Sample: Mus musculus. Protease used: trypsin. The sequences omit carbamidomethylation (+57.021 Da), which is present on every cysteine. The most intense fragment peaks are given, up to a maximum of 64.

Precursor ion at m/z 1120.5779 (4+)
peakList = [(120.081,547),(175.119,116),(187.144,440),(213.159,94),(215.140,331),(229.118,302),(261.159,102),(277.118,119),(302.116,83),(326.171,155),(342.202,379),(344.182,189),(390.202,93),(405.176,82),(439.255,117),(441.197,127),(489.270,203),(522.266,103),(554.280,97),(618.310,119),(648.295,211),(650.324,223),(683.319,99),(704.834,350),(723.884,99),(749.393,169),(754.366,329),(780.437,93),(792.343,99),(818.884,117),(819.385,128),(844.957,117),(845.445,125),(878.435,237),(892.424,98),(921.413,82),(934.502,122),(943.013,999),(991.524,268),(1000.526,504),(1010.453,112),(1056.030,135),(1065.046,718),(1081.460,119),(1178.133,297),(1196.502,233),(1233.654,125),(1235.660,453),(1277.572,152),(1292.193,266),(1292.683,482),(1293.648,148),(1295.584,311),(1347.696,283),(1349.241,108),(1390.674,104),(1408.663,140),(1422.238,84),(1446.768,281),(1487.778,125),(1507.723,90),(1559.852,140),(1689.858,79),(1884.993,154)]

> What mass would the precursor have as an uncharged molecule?
The neutral mass is 4478.282 Da, from (m/z − 1.00728) × 4.

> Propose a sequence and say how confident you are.
TIEFDGEFAADVLVEFLLDLIEDPVEIVNNKLEVQAFER [near certain, 99%]

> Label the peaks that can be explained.
y(1) (175.119), y(4) (522.266), y(5) (650.324), y(6) (749.393), y(7) (878.435), y(8) (991.524), y(10) (1233.654), y(11) (1347.696), y(12) (1446.768), y(12)^2+ (723.884), y(13) (1559.852), y(13)^2+ (780.437), y(14)^2+ (844.957), y(16) (1884.993), y(16)^2+ (943.013), y(17)^2+ (1000.526), y(18)^2+ (1065.046), y(20)^2+ (1178.133), y(21)^2+ (1235.660), y(22)^2+ (1292.193), y(24)^2+ (1422.238), b(2) (215.140), b(3) (344.182), b(7) (792.343), b(9) (1010.453), b(11) (1196.502), b(12) (1295.584), b(13) (1408.663), b(14) (1507.723), y(16)-NH3^2+ (934.502), y(18)-H2O^2+ (1056.030), b(3)-H2O (326.171), b(8)-H2O (921.413), b(12)-H2O (1277.572), b(13)-H2O (1390.674), a(2) (187.144), VL internal (213.159), VE internal (229.118), FL internal (261.159), EF internal (277.118), LVE internal (342.202), IEF internal (390.202), GEFA internal (405.176), PVEI internal (439.255), EDPV internal (441.197), LVEF internal (489.270), imm. F (120.081), y(22)^2+ iso1 (1292.683)